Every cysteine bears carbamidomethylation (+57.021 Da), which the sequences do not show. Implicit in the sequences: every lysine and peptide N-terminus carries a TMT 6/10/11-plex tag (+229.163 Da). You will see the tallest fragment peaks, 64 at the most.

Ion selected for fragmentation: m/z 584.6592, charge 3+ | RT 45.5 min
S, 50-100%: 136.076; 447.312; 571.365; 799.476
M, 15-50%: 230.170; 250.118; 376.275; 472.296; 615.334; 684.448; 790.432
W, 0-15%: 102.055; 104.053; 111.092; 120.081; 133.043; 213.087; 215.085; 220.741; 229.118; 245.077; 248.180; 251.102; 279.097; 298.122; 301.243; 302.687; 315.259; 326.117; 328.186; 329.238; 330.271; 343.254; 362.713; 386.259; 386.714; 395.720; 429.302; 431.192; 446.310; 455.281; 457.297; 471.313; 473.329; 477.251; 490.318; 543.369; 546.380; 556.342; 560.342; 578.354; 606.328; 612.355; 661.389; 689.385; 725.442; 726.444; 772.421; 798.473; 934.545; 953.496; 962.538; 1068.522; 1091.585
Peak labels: y(1) 376.275 | y(2) 447.312 | y(3) 578.354 | y(4) 661.389 | y(5) 790.432 | y(5)(2+) 395.720 | y(6) 953.496 | y(6)(2+) 477.251 | y(7) 1068.522 | b(1) 343.254 | b(2) 472.296 | b(3) 571.365 | b(4) 684.448 | b(5) 799.476 | b(6) 962.538 | b(7) 1091.585 | y(2)-18 429.302 | y(3)-18 560.342 | y(5)-18 772.421 | y(5)-18(2+) 386.714 | a(1) 315.259 | a(3) 543.369 | a(6) 934.545 | internal ET[Dehydrated] 213.087 | internal T[Dehydrated]M 215.085 | internal EV 229.118 | internal DY-28 251.102 | internal DY 279.097 | internal VID 328.186 | imm E 102.055 | imm M 104.053 | imm Y 136.076 | intact tag 230.170
Candidate sequences:
  IEVIDYET[Dehydrated]MAK (prob. 90%)
Molecular formula: C74[13C]8H132N14[15N]2O23S
Bond coverage: 10 of 10
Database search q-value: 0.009
Source protein: Pyruvate:ferredoxin oxidoreductase (nifJ, A0ABX6NC80)
Residues: 183-193
Order taken from the database: none

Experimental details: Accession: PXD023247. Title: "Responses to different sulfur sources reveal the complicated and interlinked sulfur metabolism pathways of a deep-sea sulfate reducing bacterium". Biological source: Oceanidesulfovibrio marinus. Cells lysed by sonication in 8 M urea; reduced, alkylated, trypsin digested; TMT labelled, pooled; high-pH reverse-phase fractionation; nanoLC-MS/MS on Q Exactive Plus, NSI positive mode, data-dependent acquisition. Sample details: run type: fraction series; strain: CS1; material: cells. Protease: trypsin. Spectra were acquired by HCD fragmentation; the instrument was Q Exactive Plus.